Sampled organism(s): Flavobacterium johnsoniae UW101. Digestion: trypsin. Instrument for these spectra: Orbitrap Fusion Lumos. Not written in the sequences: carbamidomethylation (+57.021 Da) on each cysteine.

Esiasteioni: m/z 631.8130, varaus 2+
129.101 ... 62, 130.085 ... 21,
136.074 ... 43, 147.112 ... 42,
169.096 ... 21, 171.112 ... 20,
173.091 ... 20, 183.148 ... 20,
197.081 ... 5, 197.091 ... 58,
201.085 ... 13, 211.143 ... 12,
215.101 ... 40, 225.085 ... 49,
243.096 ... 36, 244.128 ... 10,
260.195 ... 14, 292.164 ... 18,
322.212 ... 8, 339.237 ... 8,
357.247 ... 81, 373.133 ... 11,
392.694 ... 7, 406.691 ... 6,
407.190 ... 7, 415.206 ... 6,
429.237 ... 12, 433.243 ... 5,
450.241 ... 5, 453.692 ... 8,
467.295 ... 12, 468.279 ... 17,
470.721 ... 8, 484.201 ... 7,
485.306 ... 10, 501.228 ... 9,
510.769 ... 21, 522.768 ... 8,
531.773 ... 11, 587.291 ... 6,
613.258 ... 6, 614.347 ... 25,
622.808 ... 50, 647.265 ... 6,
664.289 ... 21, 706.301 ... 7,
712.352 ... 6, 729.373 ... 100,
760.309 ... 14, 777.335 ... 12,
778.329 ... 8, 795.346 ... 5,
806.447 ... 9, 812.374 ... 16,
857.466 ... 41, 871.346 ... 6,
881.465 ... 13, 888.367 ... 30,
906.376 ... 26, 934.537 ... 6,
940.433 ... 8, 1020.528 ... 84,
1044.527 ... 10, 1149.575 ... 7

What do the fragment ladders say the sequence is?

With m/z 631.8130 and charge 2+, the precursor has a neutral mass of 1261.611 Da.

Beginning at water plus a proton (19.018), read the y ions from the C-terminus:
y1 147.112: +128.094 = K
y2 260.195: +113.083 = L/I
y3 357.247: +97.052 = P
y4 485.306: +128.059 = Q
y5 614.347: +129.041 = E
y6 729.373: +115.026 = D
y7 857.466: +128.093 = K
y8 1020.528: +163.062 = Y
y9 1149.575: +129.047 = E
The whole peptide (MH+) lies 113.04 above the last y ion, matching A with the terminal +42.01

In the b series, reading runs from the N-terminus and begins at a proton (1.007):
b2 243.096: +242.089 = possibly N + Q (order not shown)
b? 906.376: +663.280 = a gap of unknown composition
From the end of the b ladder to the whole peptide (MH+, less water): 338.23 = a gap of unknown composition

The assignment is (+42.01)-AEYKDEQPLK, and calculation gives its mass as 1261.619 Da. The masses do not tell L from I, so that choice is not read from the ladders.

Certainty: 90%
Labelled peaks:
y6+ 729.373
y8+ 1020.528
y3+ 357.247
y1-H2O+ 129.101
p-H2O++ 622.808
b2-H2O+ 225.085
Imm-Y 136.074
y1+ 147.112
y7+ 857.466
a2+ 215.101
b2+ 243.096
b7-H2O+ 888.367
b7+ 906.376
y5+ 614.347
y1-NH3+ 130.085
y8++ 510.769
int. PL-CO 183.148
int. YK 292.164
y4-NH3+ 468.279
y2+ 260.195
b6-H2O+ 760.309
y4-H2O+ 467.295
int. PL 211.143
y7++ 429.237
int. DEQ 373.133
y4+ 485.306
int. KD 244.128
int. KDEQ 501.228
b7++ 453.692
y3-H2O+ 339.237
int. YKD 407.190
y9+ 1149.575
y6-NH3+ 712.352